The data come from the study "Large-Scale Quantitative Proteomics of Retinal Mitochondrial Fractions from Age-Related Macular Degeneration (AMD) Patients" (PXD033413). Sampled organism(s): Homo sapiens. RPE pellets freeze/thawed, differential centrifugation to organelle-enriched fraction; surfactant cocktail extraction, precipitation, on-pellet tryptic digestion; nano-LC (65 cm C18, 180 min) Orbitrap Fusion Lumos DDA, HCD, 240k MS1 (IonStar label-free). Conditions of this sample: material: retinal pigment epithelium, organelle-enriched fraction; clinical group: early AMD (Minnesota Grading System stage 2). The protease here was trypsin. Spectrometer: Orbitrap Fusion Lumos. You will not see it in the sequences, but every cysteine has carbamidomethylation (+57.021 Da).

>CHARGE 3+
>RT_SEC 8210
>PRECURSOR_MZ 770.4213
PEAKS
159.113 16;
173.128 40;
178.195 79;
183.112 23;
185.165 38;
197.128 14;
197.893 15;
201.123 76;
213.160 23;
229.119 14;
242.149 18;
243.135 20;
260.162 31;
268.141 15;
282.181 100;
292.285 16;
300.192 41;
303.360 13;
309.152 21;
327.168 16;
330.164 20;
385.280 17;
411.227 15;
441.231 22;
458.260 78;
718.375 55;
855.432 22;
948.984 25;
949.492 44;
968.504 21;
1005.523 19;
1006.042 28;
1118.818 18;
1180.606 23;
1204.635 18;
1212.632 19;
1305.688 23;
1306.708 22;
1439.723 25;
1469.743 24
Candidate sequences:
1. ISVIVETVYTHVLHPYPTQI | 0.99
Mods: none; Elemental formula: C109H169N25O30; Precursor error: -2.0 ppm; Share of listed intensity explained: 66%; Protein match: Dolichyl-diphosphooligosaccharide--protein glycosyltransferase subunit 1 (RPN1, P04843); Peptide ends: one end was not made by the enzyme; Order taken from the database: I1-S2, V5-Y9, H11-V12, P15-Y16, P17-T18, Q19-I20
Fragment assignments:
a2 173.13
b2-H2O 183.11
int. VI-CO 185.17
b2 201.12
int. VI 213.16
int. VE 229.12
y2-H2O 242.15
y2-NH3 243.14
y2 260.16
b3-H2O 282.18
b3 300.19
int. VET 330.16
y4-NH3 441.23
y4 458.26
y6 718.38
y7 855.43
y16++ 948.98
y16++ iso1 949.49
y8 968.50
y17++ 1005.52
y10 1204.64
y11 1305.69